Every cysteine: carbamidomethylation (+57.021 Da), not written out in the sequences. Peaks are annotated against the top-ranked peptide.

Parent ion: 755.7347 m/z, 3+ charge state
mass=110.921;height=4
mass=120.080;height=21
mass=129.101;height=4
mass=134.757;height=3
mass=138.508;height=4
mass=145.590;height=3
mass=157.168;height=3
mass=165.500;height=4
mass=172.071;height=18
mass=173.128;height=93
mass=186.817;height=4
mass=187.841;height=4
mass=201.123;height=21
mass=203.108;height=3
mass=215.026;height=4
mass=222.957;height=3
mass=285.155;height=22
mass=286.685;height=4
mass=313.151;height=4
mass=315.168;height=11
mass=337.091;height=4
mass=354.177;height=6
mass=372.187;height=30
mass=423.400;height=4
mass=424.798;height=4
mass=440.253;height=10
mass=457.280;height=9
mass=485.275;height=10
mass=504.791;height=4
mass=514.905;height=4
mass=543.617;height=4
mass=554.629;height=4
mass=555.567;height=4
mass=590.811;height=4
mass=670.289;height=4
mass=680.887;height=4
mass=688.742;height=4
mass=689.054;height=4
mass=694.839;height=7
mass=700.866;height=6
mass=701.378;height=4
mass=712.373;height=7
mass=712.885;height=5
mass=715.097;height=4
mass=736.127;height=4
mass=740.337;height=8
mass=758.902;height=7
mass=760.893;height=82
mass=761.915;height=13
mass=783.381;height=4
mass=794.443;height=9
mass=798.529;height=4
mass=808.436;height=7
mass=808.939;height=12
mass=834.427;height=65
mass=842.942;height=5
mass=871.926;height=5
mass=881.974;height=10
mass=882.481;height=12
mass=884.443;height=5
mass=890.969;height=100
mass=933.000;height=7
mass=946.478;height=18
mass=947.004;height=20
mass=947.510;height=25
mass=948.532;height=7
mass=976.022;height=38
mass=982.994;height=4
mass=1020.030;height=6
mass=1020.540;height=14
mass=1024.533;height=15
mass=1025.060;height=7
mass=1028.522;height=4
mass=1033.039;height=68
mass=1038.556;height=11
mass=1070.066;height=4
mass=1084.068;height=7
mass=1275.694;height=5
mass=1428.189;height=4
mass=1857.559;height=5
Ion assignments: 120.08 -> imm F, 129.10 -> y1-H2O+, 172.07 -> int. NG, 173.13 -> a2+, 201.12 -> b2+, 285.16 -> int. ING, 315.17 -> b3+, 354.18 -> b4-H2O+, 372.19 -> b4+, 485.28 -> b5+, 712.37 -> y13++, 760.89 -> y14++, 834.43 -> y15++, 890.97 -> y16++, 947.51 -> y17++, 976.02 -> y18++, 1024.53 -> b19++, 1033.04 -> y19++
Top candidate: SINGILFPGGSVDLRRSDYAK
Conf.: 0.90
Alternatives: nothing close
Theoretical neutral mass: 2264.1913 Da
Precursor error: -4.0 ppm
Matched intensity: 63%
Bonds covered: 8 of 20
Source protein: Gamma-glutamyl hydrolase (GGH, Q92820)
Precursor neutral mass: 2264.182 Da

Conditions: The sample analysed here came from Homo sapiens. Enzyme: trypsin. The spectra were recorded with HCD fragmentation.